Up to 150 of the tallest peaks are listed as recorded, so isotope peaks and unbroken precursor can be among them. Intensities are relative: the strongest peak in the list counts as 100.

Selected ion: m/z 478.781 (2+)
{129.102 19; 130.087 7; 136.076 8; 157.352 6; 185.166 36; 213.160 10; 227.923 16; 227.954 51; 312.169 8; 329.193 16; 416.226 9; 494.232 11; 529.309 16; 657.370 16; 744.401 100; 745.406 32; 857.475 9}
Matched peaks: 744.401 (y8), 185.166 (a2), 745.406 (y8 iso1), 657.370 (y7), 529.309 (y5), 329.193 (y3), 213.160 (b2), 857.475 (y9), 416.226 (y4), 312.169 (y3-NH3)
Peptide call: VLSGALSPGR
Chance of being right: 99%
Modified residues: none | Formula: C41H73N13O13 | Calculated monoisotopic mass: 955.5451 Da | Intensity explained: 68% | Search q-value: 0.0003 | Precursor neutral mass: 955.547 Da | Order taken from the database: G4-A5, P8-R10

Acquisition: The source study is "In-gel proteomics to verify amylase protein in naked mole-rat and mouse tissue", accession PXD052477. Organisms in this study: Mus musculus and Heterocephalus glaber. Sample details: extract: in-gel tryptic digest. Enzyme used for proteolysis: trypsin. MS2 spectra: HCD, acquired on Orbitrap Exploris 480.